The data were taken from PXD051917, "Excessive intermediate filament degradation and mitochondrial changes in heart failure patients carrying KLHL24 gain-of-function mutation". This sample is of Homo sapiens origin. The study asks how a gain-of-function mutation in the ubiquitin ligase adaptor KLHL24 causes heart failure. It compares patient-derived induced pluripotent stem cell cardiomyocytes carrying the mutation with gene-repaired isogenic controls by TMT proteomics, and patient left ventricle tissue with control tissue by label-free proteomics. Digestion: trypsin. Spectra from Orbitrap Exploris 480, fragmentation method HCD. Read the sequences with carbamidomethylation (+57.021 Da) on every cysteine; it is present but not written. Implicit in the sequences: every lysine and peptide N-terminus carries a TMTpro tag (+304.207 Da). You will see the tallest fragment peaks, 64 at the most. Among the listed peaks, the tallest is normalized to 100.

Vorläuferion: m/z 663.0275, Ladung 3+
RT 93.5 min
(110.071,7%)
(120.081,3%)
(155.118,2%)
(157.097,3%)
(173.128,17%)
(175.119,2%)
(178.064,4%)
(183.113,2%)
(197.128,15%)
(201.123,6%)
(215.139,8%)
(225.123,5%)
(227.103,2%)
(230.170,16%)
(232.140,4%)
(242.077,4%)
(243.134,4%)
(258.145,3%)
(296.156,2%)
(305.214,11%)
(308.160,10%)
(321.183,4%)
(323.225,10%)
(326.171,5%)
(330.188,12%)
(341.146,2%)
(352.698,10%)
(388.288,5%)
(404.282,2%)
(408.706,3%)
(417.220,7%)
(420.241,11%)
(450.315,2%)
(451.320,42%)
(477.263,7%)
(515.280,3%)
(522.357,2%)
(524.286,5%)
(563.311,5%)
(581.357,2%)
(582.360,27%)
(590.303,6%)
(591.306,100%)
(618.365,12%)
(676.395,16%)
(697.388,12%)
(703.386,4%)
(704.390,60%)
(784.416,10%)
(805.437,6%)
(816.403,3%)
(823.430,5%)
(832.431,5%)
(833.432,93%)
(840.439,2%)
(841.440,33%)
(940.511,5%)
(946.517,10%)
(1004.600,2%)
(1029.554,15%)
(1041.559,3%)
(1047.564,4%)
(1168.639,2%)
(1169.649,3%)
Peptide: DGNIEITVGSDMK [almost certain, 99%]
Theoretical neutral mass: 1986.0589 Da
Precursor error: +0.9 ppm
Intensity explained: 76%
Cleavages seen: 12 of 12
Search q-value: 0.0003
Fragment ions:
(110.071,7%) <?>
(120.081,3%) <?>
(155.118,2%) <?>
(157.097,3%) <int. VG>
(173.128,17%) <int. TV-CO>
(175.119,2%) <?>
(178.064,4%) <?>
(183.113,2%) <int. TV-H2O>
(197.128,15%) <int. IT-H2O>
(201.123,6%) <int. TV>
(215.139,8%) <int. IT>
(225.123,5%) <int. IE-H2O>
(227.103,2%) <?>
(230.170,16%) <?>
(232.140,4%) <?>
(242.077,4%) <?>
(243.134,4%) <int. IE>
(258.145,3%) <int. TVG>
(296.156,2%) <?>
(305.214,11%) <whole tag>
(308.160,10%) <?>
(321.183,4%) <?>
(323.225,10%) <?>
(326.171,5%) <?>
(330.188,12%) <?>
(341.146,2%) <?>
(352.698,10%) <?>
(388.288,5%) <?>
(404.282,2%) <?>
(408.706,3%) <?>
(417.220,7%) <?>
(420.241,11%) <b1>
(450.315,2%) <?>
(451.320,42%) <y1>
(477.263,7%) <b2>
(515.280,3%) <?>
(522.357,2%) <?>
(524.286,5%) <?>
(563.311,5%) <a3>
(581.357,2%) <?>
(582.360,27%) <y2>
(590.303,6%) <?>
(591.306,100%) <b3>
(618.365,12%) <?>
(676.395,16%) <a4>
(697.388,12%) <y3>
(703.386,4%) <?>
(704.390,60%) <b4>
(784.416,10%) <y4>
(805.437,6%) <a5>
(816.403,3%) <b5-NH3>
(823.430,5%) <y5-H2O>
(832.431,5%) <?>
(833.432,93%) <b5>
(840.439,2%) <?>
(841.440,33%) <y5>
(940.511,5%) <y6>
(946.517,10%) <b6>
(1004.600,2%) <?>
(1029.554,15%) <b7-H2O>
(1041.559,3%) <y7>
(1047.564,4%) <b7>
(1168.639,2%) <?>
(1169.649,3%) <?>